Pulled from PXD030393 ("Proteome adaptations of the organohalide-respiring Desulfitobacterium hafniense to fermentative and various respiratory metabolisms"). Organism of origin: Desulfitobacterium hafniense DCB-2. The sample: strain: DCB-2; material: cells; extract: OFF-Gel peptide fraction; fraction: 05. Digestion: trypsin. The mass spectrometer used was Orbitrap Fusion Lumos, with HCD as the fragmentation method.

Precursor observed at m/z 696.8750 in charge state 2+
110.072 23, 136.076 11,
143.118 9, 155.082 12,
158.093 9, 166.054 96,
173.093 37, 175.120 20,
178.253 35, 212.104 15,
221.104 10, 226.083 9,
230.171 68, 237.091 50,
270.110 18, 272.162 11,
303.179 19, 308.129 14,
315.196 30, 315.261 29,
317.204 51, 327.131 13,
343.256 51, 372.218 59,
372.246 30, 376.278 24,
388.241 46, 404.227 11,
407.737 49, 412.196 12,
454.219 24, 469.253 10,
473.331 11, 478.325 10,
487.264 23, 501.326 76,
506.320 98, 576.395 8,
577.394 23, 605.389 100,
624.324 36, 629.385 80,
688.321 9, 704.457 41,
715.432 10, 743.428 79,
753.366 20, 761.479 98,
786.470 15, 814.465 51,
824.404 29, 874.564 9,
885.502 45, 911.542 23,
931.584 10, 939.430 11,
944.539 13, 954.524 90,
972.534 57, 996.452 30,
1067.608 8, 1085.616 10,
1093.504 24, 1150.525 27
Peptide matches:
1) [+229.1629]-SALQNAASIAAM[+15.9949] - confident
Monoisotopic mass: 1391.7282 Da | Precursor error: +5.2 ppm | Matched intensity: 44% | Protein's organism: Desulfitobacterium hafniense | Residues whose order the peaks leave open: none
Peak annotations: y1 = 166.054 | y2-CH4SO = 173.093 | whole tag = 230.171 | y2 = 237.091 | internal ASI = 272.162 | y3 = 308.129 | b1 = 317.204 | b2 = 388.241 | a3 = 473.331 | b3 = 501.326 | b4 = 629.385 | a5 = 715.432 | b5 = 743.428 | a6 = 786.470 | b6 = 814.465 | b7 = 885.502 | a8 = 944.539 | b8-H2O = 954.524 | b8 = 972.534 | b9-H2O = 1067.608 | b9 = 1085.616